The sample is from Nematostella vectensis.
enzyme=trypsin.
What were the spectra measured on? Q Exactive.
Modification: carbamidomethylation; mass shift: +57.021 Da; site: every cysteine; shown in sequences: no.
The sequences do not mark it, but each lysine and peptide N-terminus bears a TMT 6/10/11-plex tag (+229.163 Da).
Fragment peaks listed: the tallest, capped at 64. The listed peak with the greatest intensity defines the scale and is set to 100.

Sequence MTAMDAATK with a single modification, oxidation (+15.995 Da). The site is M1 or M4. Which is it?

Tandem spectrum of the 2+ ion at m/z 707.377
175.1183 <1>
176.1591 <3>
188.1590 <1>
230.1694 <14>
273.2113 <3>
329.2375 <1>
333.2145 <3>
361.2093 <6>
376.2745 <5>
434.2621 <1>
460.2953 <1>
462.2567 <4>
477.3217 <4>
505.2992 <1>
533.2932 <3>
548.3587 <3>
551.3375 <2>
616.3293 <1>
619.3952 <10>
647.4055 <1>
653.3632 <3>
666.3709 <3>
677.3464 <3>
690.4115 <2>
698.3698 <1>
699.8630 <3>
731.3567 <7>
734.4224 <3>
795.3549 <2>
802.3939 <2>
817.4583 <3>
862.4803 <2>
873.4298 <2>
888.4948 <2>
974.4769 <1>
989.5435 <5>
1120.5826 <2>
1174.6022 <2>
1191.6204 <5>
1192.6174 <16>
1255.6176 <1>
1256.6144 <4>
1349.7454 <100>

Assigned site M4: MTAM(ox)DAATK. Take b1 at 361.2093, b2 at 462.2567 and b3 at 533.2932: this evidence fits M4 and not M1.

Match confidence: 99%
Fragment ions:
* 230.1694 = whole tag
* 333.2145 = a1
* 361.2093 = b1
* 376.2745 = y1
* 434.2621 = a2
* 460.2953 = y2-NH3
* 462.2567 = b2
* 477.3217 = y2
* 505.2992 = a3
* 533.2932 = b3
* 548.3587 = y3
* 616.3293 = b4-CH4SO
* 619.3952 = y4
* 698.3698 = prec-H2O++
* 731.3567 = b5-CH4SO
* 734.4224 = y5
* 795.3549 = b5
* 802.3939 = b6-CH4SO
* 817.4583 = y6-CH4SO
* 873.4298 = b7-CH4SO
* 888.4948 = y7-CH4SO
* 974.4769 = b8-CH4SO
* 989.5435 = y8-CH4SO